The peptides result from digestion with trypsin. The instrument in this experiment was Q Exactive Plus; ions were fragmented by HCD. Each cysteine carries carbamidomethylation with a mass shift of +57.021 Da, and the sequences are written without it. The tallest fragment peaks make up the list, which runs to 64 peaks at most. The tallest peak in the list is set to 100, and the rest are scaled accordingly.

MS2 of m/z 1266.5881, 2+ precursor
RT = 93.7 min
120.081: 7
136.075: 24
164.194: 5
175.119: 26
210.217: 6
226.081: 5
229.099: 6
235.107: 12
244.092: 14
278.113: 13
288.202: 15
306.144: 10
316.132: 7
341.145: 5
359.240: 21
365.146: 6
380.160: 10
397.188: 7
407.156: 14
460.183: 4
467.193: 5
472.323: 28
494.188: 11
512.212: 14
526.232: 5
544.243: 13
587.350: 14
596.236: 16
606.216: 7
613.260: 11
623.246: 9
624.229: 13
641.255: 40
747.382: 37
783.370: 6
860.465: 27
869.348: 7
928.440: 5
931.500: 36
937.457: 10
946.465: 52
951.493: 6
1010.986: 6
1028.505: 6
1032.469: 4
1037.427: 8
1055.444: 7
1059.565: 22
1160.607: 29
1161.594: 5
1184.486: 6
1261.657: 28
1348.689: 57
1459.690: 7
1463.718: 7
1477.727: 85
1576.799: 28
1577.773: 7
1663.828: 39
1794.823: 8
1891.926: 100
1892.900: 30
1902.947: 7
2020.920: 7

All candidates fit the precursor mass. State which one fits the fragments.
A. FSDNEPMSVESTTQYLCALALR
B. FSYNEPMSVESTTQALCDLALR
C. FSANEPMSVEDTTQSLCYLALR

Select B (FSYNEPMSVESTTQALCDLALR). Looking at matched b and y ions, we get 5 for A, 24 for B and 6 for C.

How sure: 99%
Assigned peaks:
175.119: y1
288.202: y2
359.240: y3
472.323: y4
587.350: y5
747.382: y6
860.465: y7
931.500: y8
1059.565: y9
1160.607: y10
1261.657: y11
1348.689: y12
1477.727: y13
1576.799: y14
1663.828: y15
1891.926: y17
946.465: y17 2+
1010.986: y18 2+
235.107: b2
512.212: b4
641.255: b5
869.348: b7
1055.444: b9
1184.486: b10
937.457: y17-H2O 2+
380.160: b3-H2O
623.246: b5-H2O
624.229: b5-NH3
613.260: a5
226.081: internal NE-H2O
229.099: internal PM
244.092: internal NE
278.113: internal YN
316.132: internal PMS
341.145: internal NEP
365.146: internal SYN
407.156: internal YNE
460.183: internal ALCD
494.188: internal SYNE
544.243: internal PMSVE
120.081: imm F
136.075: imm Y